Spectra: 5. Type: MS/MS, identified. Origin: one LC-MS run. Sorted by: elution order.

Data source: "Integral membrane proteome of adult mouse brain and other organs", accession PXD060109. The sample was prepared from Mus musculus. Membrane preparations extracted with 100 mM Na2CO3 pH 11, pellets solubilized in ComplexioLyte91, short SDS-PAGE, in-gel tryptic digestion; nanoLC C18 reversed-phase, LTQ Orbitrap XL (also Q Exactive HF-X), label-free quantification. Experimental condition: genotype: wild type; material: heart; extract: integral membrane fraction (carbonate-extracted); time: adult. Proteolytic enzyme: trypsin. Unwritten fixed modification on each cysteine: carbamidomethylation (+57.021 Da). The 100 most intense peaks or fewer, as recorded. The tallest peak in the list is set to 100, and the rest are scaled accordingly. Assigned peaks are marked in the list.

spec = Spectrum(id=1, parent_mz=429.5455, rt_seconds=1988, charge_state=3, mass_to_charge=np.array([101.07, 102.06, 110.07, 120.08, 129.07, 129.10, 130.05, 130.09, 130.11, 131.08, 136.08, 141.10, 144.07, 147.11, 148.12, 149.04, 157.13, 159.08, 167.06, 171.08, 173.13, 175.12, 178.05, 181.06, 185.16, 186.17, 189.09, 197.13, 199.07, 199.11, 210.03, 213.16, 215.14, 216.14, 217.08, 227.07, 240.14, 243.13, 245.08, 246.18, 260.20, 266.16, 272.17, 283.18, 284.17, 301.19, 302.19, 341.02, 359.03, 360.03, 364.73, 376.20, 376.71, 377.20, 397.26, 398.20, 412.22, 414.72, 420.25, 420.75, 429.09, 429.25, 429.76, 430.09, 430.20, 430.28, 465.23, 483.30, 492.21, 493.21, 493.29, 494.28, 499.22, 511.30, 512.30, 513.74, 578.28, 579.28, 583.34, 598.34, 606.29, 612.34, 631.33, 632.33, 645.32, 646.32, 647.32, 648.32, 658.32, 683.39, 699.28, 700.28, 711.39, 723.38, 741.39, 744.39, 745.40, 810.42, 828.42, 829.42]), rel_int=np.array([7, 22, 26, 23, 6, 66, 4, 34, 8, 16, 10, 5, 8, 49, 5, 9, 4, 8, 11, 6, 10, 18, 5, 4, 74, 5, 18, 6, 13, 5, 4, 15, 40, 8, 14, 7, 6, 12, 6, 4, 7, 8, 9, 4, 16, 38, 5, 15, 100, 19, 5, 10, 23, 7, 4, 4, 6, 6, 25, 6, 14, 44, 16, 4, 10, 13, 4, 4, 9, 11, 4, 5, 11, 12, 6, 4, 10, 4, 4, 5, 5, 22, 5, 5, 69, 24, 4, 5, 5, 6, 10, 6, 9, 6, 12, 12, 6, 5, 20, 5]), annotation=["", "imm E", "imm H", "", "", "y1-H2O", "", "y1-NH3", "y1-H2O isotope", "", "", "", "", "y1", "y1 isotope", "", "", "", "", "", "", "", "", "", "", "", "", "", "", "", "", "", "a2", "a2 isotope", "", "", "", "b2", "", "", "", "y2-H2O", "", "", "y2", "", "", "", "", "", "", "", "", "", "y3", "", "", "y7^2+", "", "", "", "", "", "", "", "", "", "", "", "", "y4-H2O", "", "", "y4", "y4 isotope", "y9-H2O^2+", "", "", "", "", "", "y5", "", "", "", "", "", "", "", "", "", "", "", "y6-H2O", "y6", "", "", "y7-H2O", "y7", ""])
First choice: LEDTSETNLHK (0.99)
Monoisotopic mass: 1285.6150 Da
From protein: Ubiquinol-cytochrome c reductase complex assembly factor 5 (Uqcc5, Q8C1Q6)

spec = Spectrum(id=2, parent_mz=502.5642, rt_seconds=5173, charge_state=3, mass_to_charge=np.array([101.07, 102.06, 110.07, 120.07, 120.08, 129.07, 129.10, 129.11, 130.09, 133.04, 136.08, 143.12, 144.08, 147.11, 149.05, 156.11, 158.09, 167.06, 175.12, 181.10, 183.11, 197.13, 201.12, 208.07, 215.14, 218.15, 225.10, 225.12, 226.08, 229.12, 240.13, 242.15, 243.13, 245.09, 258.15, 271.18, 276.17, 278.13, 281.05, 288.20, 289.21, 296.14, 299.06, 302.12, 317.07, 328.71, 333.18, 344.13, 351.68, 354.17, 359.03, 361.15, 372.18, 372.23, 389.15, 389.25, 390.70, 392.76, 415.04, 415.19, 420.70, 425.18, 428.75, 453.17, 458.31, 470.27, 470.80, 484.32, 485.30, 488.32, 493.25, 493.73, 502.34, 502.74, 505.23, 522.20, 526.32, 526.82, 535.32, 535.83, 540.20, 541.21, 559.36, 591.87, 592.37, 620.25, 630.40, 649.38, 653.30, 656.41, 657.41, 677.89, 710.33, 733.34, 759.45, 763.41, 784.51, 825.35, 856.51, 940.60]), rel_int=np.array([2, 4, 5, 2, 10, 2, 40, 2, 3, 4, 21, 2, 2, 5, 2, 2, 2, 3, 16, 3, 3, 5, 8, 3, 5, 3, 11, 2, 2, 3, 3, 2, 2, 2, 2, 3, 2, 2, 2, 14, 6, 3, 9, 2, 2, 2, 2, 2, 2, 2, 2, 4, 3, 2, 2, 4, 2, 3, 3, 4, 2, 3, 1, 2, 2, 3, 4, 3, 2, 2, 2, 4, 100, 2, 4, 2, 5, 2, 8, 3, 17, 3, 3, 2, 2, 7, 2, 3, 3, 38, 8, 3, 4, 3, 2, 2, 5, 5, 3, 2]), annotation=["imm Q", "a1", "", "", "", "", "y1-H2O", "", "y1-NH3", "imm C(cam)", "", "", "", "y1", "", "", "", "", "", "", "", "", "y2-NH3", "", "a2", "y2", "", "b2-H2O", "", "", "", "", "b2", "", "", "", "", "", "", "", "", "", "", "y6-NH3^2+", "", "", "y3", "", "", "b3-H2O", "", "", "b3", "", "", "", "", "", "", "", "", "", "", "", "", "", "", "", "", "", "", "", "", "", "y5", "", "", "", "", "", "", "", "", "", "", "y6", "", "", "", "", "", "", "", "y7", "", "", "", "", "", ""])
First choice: ELELQCLDGDDAK (0.90)
Monoisotopic mass: 1504.6715 Da
From protein: Band 3 anion transport protein (Slc4a1, P04919)

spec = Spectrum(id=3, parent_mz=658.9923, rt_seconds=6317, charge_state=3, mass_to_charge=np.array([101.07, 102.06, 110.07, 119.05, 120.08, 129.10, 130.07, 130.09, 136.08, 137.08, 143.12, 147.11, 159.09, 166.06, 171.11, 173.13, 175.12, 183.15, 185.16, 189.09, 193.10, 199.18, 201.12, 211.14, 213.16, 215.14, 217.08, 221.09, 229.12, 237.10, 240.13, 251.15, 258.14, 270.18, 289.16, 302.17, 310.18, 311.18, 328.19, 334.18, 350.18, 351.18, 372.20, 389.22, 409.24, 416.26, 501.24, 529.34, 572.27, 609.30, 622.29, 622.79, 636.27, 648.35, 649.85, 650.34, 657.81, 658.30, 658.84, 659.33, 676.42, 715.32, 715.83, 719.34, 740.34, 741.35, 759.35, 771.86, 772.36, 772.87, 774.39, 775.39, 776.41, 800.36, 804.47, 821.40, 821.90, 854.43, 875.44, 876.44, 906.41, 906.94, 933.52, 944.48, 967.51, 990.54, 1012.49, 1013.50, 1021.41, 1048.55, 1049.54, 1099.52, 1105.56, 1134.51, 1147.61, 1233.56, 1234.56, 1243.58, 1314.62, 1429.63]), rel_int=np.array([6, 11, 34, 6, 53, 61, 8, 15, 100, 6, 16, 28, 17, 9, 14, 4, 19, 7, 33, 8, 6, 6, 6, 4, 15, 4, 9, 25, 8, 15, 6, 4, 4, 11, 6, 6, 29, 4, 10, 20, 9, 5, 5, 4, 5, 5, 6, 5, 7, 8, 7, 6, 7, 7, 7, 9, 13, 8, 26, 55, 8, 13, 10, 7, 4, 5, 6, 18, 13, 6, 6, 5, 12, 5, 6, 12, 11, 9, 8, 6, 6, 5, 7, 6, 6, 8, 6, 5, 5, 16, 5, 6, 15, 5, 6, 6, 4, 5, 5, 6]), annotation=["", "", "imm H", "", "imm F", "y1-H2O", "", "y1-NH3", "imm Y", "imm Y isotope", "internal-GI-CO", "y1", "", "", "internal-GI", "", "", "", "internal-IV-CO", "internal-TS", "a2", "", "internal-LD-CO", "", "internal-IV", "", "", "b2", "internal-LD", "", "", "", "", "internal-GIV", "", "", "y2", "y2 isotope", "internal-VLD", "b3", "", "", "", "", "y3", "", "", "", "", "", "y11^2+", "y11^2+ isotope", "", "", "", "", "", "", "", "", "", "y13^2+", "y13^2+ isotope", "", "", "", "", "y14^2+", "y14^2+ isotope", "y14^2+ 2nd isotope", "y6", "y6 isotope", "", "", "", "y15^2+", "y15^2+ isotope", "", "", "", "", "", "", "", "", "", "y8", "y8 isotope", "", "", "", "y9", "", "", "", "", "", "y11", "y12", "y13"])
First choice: YGIVLDAGSSHTSMFVYK (0.99)
Monoisotopic mass: 1973.9557 Da
From protein: Ectonucleoside triphosphate diphosphohydrolase 2 (Entpd2, O55026)

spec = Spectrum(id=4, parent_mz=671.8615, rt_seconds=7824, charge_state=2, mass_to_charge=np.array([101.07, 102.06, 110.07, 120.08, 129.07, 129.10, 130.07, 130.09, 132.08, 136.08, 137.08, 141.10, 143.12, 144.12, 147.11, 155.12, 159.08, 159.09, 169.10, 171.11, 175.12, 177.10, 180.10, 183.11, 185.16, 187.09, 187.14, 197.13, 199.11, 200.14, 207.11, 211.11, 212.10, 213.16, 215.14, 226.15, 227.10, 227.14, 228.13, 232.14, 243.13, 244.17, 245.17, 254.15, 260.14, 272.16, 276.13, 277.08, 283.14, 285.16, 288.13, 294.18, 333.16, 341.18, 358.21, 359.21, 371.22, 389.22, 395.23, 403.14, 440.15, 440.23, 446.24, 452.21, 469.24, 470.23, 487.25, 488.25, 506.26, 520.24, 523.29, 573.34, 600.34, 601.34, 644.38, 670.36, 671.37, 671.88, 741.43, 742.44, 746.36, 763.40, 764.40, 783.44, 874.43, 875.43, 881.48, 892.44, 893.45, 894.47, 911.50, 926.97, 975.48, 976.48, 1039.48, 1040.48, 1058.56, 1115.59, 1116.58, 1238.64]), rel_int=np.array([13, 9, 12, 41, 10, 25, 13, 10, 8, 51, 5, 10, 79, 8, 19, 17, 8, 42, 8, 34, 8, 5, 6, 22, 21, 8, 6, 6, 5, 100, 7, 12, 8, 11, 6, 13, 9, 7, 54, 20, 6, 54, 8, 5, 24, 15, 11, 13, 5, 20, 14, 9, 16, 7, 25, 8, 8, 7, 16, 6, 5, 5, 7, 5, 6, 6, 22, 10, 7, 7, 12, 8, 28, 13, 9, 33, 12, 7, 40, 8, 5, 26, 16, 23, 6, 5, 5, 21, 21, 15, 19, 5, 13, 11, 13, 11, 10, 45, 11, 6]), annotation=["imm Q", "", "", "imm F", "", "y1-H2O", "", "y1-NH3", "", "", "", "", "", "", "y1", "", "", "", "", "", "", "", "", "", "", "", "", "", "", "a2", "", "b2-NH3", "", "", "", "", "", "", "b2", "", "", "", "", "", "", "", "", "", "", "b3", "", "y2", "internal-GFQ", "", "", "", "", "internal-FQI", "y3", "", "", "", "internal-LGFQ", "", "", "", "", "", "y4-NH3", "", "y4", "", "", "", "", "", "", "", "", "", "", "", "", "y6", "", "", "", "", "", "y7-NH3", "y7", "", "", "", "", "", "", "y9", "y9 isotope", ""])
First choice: NLGFQIFQTFK (0.99)
Monoisotopic mass: 1341.7081 Da
From protein: Integrin alpha-IIb (Itga2b, Q9QUM0)
Further peaks fit a co-eluting peptide: GITWGEDTLM(ox)EYLENPK [z=3] - b2 171.11, y2 244.17, b3 272.16, y3 358.21, y4 487.25, y5 600.34, y6 763.40, y7 892.44, y8 1039.48

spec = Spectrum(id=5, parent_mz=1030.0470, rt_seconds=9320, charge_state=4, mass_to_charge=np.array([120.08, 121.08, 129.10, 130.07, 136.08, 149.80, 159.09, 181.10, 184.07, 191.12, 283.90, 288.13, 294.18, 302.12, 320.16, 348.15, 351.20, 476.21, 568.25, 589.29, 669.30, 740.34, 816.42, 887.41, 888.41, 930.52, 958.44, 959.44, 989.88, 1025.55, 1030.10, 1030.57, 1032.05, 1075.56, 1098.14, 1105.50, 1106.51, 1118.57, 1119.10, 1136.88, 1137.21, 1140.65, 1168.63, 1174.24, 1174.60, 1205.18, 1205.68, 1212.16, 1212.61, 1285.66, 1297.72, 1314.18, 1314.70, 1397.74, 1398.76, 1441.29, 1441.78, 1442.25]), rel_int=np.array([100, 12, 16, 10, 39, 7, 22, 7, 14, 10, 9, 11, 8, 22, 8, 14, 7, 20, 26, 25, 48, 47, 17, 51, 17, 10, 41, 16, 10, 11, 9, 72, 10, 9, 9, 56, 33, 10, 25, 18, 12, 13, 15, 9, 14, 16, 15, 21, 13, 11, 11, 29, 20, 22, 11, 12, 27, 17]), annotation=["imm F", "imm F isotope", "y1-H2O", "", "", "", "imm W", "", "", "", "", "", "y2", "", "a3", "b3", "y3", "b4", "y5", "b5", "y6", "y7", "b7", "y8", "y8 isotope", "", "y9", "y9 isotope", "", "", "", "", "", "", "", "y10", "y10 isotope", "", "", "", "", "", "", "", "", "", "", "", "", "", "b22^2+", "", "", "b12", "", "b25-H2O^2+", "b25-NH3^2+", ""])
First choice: (ac)-SAFQINLNPLKEPLGFIKILEWFASIFAFATCGGFK (0.90)
Monoisotopic mass: 4116.1587 Da
From protein: Synaptophysin-like protein 1 (Sypl1, O09117)